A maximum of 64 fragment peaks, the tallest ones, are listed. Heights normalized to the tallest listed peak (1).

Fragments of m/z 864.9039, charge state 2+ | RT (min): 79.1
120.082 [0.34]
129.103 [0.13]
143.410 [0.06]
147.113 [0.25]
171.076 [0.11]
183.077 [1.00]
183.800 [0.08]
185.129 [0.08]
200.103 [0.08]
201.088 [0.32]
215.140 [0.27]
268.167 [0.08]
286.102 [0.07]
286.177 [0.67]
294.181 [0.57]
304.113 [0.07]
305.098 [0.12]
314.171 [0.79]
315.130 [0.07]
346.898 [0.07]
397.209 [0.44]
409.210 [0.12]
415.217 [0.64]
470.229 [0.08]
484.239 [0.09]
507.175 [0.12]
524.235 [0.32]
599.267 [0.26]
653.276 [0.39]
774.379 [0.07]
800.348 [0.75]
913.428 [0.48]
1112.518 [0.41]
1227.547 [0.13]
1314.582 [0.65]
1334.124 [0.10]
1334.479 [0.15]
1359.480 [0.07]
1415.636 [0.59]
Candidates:
1. (ac)-SALTSDAQLFEDDFK	99%
Precursor mass error: +2.4 ppm | Matched intensity: 91% | Backbone bonds with an ion: 12 of 14 | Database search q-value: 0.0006 | Protein match: DNA-directed RNA polymerases I, II, and III subunit RPABC3 (SMACR_03803, A0A8S9A3M8) | Precursor neutral mass: 1727.793 Da
Peak assignments:
120.082 [0.34] "immonium F"
129.103 [0.13] "y1-H2O"
143.410 [0.06] "n/a"
147.113 [0.25] "y1"
171.076 [0.11] "n/a"
183.077 [1.00] "b2-H2O"
183.800 [0.08] "n/a"
185.129 [0.08] "int AL"
200.103 [0.08] "int AQ"
201.088 [0.32] "b2"
215.140 [0.27] "int LT"
268.167 [0.08] "n/a"
286.102 [0.07] "int TSD-H2O"
286.177 [0.67] "a3"
294.181 [0.57] "y2"
304.113 [0.07] "int TSD"
305.098 [0.12] "n/a"
314.171 [0.79] "b3"
315.130 [0.07] "int DAQ"
346.898 [0.07] "n/a"
397.209 [0.44] "b4-H2O"
409.210 [0.12] "y3"
415.217 [0.64] "b4"
470.229 [0.08] "n/a"
484.239 [0.09] "b5-H2O"
507.175 [0.12] "int FEDD"
524.235 [0.32] "y4"
599.267 [0.26] "b6-H2O"
653.276 [0.39] "y5"
774.379 [0.07] "n/a"
800.348 [0.75] "y6"
913.428 [0.48] "y7"
1112.518 [0.41] "y9"
1227.547 [0.13] "y10"
1314.582 [0.65] "y11"
1334.124 [0.10] "n/a"
1334.479 [0.15] "n/a"
1359.480 [0.07] "n/a"
1415.636 [0.59] "y12"

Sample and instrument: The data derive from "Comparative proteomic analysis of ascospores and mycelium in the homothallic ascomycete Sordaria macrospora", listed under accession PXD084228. The sample was obtained from Sordaria macrospora. Sample conditions: genotype: wild type; medium: SWG medium. Digested with trypsin. Setup: Q Exactive HF, HCD.